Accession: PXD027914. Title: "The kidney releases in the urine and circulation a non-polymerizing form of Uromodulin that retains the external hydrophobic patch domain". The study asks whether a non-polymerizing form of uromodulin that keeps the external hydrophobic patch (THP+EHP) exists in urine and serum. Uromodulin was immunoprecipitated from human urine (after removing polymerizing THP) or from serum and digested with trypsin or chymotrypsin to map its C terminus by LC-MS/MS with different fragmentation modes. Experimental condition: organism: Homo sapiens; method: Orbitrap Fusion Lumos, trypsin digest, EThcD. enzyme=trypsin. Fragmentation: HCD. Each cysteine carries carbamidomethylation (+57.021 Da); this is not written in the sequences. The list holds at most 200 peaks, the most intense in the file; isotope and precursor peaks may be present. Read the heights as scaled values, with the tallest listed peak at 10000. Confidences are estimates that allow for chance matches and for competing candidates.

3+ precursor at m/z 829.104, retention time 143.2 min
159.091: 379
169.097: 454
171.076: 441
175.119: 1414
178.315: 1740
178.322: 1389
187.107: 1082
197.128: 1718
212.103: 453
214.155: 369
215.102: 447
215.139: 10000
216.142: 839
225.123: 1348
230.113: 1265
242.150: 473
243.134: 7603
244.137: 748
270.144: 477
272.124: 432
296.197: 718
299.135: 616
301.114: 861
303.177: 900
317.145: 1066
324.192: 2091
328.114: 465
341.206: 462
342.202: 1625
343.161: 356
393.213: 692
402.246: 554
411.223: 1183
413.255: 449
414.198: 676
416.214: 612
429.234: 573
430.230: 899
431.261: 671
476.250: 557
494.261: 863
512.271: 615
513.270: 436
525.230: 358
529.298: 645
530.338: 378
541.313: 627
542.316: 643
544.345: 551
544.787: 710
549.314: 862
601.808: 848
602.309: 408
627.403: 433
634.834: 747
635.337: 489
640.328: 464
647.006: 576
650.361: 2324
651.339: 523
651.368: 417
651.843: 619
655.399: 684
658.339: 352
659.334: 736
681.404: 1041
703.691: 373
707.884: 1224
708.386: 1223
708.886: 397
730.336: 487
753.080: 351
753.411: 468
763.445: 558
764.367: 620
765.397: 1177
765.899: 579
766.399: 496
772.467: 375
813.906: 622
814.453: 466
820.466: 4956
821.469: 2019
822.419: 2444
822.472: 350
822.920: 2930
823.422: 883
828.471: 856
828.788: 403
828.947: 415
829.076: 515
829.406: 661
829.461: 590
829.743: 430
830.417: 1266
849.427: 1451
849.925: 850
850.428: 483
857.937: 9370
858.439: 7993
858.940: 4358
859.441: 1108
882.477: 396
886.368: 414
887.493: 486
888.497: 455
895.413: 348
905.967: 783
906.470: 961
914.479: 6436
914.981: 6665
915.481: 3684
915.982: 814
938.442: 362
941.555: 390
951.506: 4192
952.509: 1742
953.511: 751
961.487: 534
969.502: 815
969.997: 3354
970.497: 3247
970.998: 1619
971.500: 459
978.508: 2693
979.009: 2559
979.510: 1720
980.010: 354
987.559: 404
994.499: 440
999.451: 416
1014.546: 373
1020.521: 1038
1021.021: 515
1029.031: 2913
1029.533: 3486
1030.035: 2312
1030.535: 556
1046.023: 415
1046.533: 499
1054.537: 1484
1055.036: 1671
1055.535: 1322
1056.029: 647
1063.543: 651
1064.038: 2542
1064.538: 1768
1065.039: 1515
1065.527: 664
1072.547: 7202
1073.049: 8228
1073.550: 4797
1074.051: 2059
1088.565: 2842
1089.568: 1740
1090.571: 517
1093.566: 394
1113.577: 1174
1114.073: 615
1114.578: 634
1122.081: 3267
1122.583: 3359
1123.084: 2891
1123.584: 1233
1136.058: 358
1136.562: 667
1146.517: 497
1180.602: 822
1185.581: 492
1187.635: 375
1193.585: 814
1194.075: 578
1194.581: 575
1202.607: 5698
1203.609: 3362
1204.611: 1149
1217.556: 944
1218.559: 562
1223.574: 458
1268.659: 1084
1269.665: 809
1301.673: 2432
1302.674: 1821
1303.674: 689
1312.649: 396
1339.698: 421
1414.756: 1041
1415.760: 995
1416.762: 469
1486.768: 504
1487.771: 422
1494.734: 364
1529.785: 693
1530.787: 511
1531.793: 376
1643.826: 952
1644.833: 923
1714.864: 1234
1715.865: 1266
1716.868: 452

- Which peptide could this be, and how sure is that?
  EIVSTQIANDLVNHMGITFVQR
Confidence: secure
Also possible: none

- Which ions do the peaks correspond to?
  * 169.097 = VS-H2O internal
* 175.119 = y(1)
* 187.107 = VS internal
* 212.103 = TQ-H2O internal
* 214.155 = QI-CO internal
* 215.139 = a(2)
* 216.142 = a(2) isotope
* 225.123 = b(2)-H2O
* 230.113 = TQ internal
* 242.150 = QI internal
* 243.134 = b(2)
* 244.137 = b(2) isotope
* 299.135 = STQ-H2O internal
* 301.114 = AND internal
* 303.177 = y(2)
* 317.145 = STQ internal
* 324.192 = b(3)-H2O
* 342.202 = b(3)
* 343.161 = NDL internal
* 402.246 = y(3)
* 411.223 = b(4)-H2O
* 414.198 = IAND internal
* 416.214 = VSTQ internal
* 429.234 = b(4)
* 430.230 = STQI internal
* 476.250 = TFVQ internal
* 512.271 = b(5)-H2O
* 513.270 = b(5)-H2O isotope
* 544.787 = y(9) 2+
* 549.314 = y(4)
* 601.808 = y(10) 2+
* 602.309 = y(10) 2+ isotope
* 640.328 = b(6)-H2O
* 650.361 = y(5)
* 651.339 = y(11) 2+
* 651.368 = y(5) isotope
* 651.843 = y(11) 2+ isotope
* 658.339 = b(6)
* 707.884 = y(12) 2+
* 708.386 = y(12) 2+ isotope
* 708.886 = y(12) 2+ 2nd isotope
* 763.445 = y(6)
* 765.397 = y(13) 2+
* 765.899 = y(13) 2+ isotope
* 766.399 = y(13) 2+ 2nd isotope
* 813.906 = y(14)-NH3 2+
* 820.466 = y(7)
* 821.469 = y(7) isotope
* 822.419 = y(14) 2+
* 822.472 = y(7) 2nd isotope
* 822.920 = y(14) 2+ isotope
* 823.422 = y(14) 2+ 2nd isotope
* 849.427 = y(15)-NH3 2+
* 849.925 = y(15)-NH3 2+ isotope
* 850.428 = y(15)-NH3 2+ 2nd isotope
* 857.937 = y(15) 2+
* 858.439 = y(15) 2+ isotope
* 858.940 = y(15) 2+ 2nd isotope
* 859.441 = y(15) 2+ 3rd isotope
* 905.967 = y(16)-NH3 2+
* 906.470 = y(16)-NH3 2+ isotope
* 914.479 = y(16) 2+
* 914.981 = y(16) 2+ isotope
* 915.481 = y(16) 2+ 2nd isotope
* 915.982 = y(16) 2+ 3rd isotope
* 951.506 = y(8)
* 952.509 = y(8) isotope
* 953.511 = y(8) 2nd isotope
* 969.502 = y(17)-H2O 2+
* 969.997 = y(17)-NH3 2+
* 970.497 = y(17)-NH3 2+ isotope
* 970.998 = y(17)-NH3 2+ 2nd isotope
* 971.500 = y(17)-NH3 2+ 3rd isotope
* 978.508 = y(17) 2+
* 979.009 = y(17) 2+ isotope
* 979.510 = y(17) 2+ 2nd isotope
* 980.010 = y(17) 2+ 3rd isotope
* 1020.521 = y(18)-NH3 2+
* 1021.021 = y(18)-NH3 2+ isotope
* 1029.031 = y(18) 2+
* 1029.533 = y(18) 2+ isotope
* 1030.035 = y(18) 2+ 2nd isotope
* 1030.535 = y(18) 2+ 3rd isotope
* 1063.543 = y(19)-H2O 2+
* 1064.038 = y(19)-NH3 2+
* 1064.538 = y(19)-NH3 2+ isotope
* 1065.039 = y(19)-NH3 2+ 2nd isotope
* 1072.547 = y(19) 2+
* 1073.049 = y(19) 2+ isotope
* 1073.550 = y(19) 2+ 2nd isotope
* 1074.051 = y(19) 2+ 3rd isotope
* 1088.565 = y(9)
* 1089.568 = y(9) isotope
* 1090.571 = y(9) 2nd isotope
* 1113.577 = y(20)-NH3 2+
* 1114.073 = y(20)-NH3 2+ isotope
* 1114.578 = y(20)-NH3 2+ 2nd isotope
* 1122.081 = y(20) 2+
* 1122.583 = y(20) 2+ isotope
* 1123.084 = y(20) 2+ 2nd isotope
* 1123.584 = y(20) 2+ 3rd isotope
* 1185.581 = y(10)-NH3
* 1202.607 = y(10)
* 1203.609 = y(10) isotope
* 1204.611 = y(10) 2nd isotope
* 1301.673 = y(11)
* 1302.674 = y(11) isotope
* 1303.674 = y(11) 2nd isotope
* 1414.756 = y(12)
* 1415.760 = y(12) isotope
* 1416.762 = y(12) 2nd isotope
* 1529.785 = y(13)
* 1530.787 = y(13) isotope
* 1531.793 = y(13) 2nd isotope
* 1643.826 = y(14)
* 1644.833 = y(14) isotope
* 1714.864 = y(15)
* 1715.865 = y(15) isotope
* 1716.868 = y(15) 2nd isotope

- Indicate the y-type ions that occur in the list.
  y1, y2, y3, y4, y5, y6, y7, y8, y9, y10, y11, y12, y13, y14, y15, y16, y17, y18, y19 and y20.

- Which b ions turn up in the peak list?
  b2, b3, b4 and b6.